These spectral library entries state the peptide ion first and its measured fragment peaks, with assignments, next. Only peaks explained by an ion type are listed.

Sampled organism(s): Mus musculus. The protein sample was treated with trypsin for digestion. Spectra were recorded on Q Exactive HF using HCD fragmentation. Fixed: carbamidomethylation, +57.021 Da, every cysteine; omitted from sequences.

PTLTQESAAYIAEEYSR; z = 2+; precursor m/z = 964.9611
[136.076, 61] "immonium Y"
[158.093, 21] "y1-NH3"
[171.112, 60] "a2"
[175.118, 81] "y1"
[181.097, 91] "b2-H2O"
[187.145, 20] "int(TL-CO)"
[197.129, 16] "int(TL-H2O)"
[199.107, 92] "b2"
[215.139, 16] "int(TL)"
[217.081, 14] "int(ES)"
[258.108, 13] "int(QE)"
[294.180, 47] "b3-H2O"
[312.193, 14] "b3"
[554.251, 13] "y4"
[754.341, 46] "y6"
[867.419, 49] "y7"
[1030.484, 54] "y8"
[1101.512, 73] "y9"
[1172.558, 54] "y10"
[1259.588, 100] "y11"
[1388.615, 61] "y12"
[1516.679, 52] "y13"
[1617.708, 76] "y14"
Conf.: very strong

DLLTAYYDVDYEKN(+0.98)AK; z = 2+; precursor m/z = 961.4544
[129.102, 48] "y1-H2O"
[130.086, 11] "y1-NH3"
[136.075, 38] "immonium Y"
[147.112, 25] "y1"
[197.127, 16] "int(LT-H2O)"
[201.123, 77] "a2"
[207.112, 7] "int(AY-CO)"
[215.138, 20] "int(LT)"
[218.150, 32] "y2"
[229.118, 100] "b2"
[235.107, 6] "int(AY)"
[258.145, 13] "int(EK)"
[293.112, 6] "int(YE)"
[333.175, 31] "y3"
[342.201, 29] "b3"
[425.238, 33] "b4-H2O"
[443.249, 19] "b4"
[461.269, 23] "y4"
[496.279, 25] "b5-H2O"
[753.374, 19] "y6"
[868.393, 11] "y7"
[967.466, 16] "y8"
[1082.499, 23] "y9"
[1245.564, 38] "y10"
[1408.617, 26] "y11"
[1479.675, 22] "y12"
[1580.695, 16] "y13"
Conf.: very strong

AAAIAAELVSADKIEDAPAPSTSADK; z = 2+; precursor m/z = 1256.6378
[129.102, 24] "y1-H2O"
[147.113, 43] "y1"
[214.118, 48] "b3"
[262.139, 11] "y2"
[299.205, 16] "a4"
[327.203, 20] "b4"
[398.237, 21] "b5"
[469.276, 13] "b6"
[559.236, 21] "int(PSTSAD)"
[598.318, 67] "b7"
[705.334, 100] "y7"
[711.403, 15] "b8"
[873.429, 71] "y9"
[944.462, 66] "y10"
[950.521, 15] "b11-H2O"
[1059.482, 13] "y11"
[1188.535, 17] "y12"
[1301.627, 15] "y13"
[1568.797, 20] "b16"
Conf.: very strong

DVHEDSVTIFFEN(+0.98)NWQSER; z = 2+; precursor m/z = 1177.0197
[120.081, 6] "immonium F"
[175.118, 25] "y1"
[215.138, 2] "int(TI)"
[237.133, 5] "int(VH)"
[239.113, 6] "int(HE-CO)"
[249.095, 4] "int(HE-H2O)"
[267.108, 19] "int(HE)"
[334.150, 20] "b3-H2O"
[352.160, 64] "b3"
[364.124, 3] "int(HED-H2O)"
[382.132, 15] "int(HED)"
[391.193, 9] "y3"
[453.207, 6] "a4"
[469.168, 6] "int(HEDS)"
[481.202, 31] "b4"
[519.253, 3] "y4"
[568.235, 2] "a5"
[596.228, 31] "b5"
[665.248, 21] "b6-H2O"
[683.259, 24] "b6"
[705.329, 7] "y5"
[764.320, 25] "b7-H2O"
[782.332, 12] "b7"
[802.346, 3] "y6-NH3"
[819.370, 100] "y6"
[865.365, 35] "b8-H2O"
[883.377, 14] "b8"
[916.389, 6] "y7-H2O"
[917.379, 7] "y7-NH3"
[934.396, 30] "y7"
[978.453, 14] "b9-H2O"
[996.455, 6] "b9"
[1063.437, 16] "y8"
[1069.978, 3] "y17(2+)"
[1070.472, 5] "y17(2+)+i"
[1143.526, 6] "b10"
[1210.505, 25] "y9"
[1357.578, 52] "y10"
[1470.665, 18] "y11"
[1571.708, 38] "y12"
[1670.767, 10] "y13"
[1757.826, 12] "y14"
[1872.847, 16] "y15"
[2001.894, 9] "y16"
Conf.: very strong

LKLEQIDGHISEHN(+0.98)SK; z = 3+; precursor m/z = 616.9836
[129.102, 100] "y1-H2O"
[130.086, 9] "y1-NH3"
[147.112, 15] "y1"
[216.134, 5] "y2-H2O"
[234.144, 31] "y2"
[242.185, 8] "b2"
[349.171, 13] "y3"
[355.269, 4] "b3"
[371.189, 7] "int(LEQ)"
[468.217, 4] "y4-H2O"
[486.228, 7] "y4"
[505.237, 3] "y9(2+)"
[674.808, 4] "y12-NH3(2+)"
[702.301, 11] "y6"
[804.387, 6] "y14(2+)"
[815.385, 6] "y7"
[1009.472, 8] "y9"
[1124.492, 6] "y10"
[1237.567, 3] "y11"
Conf.: very strong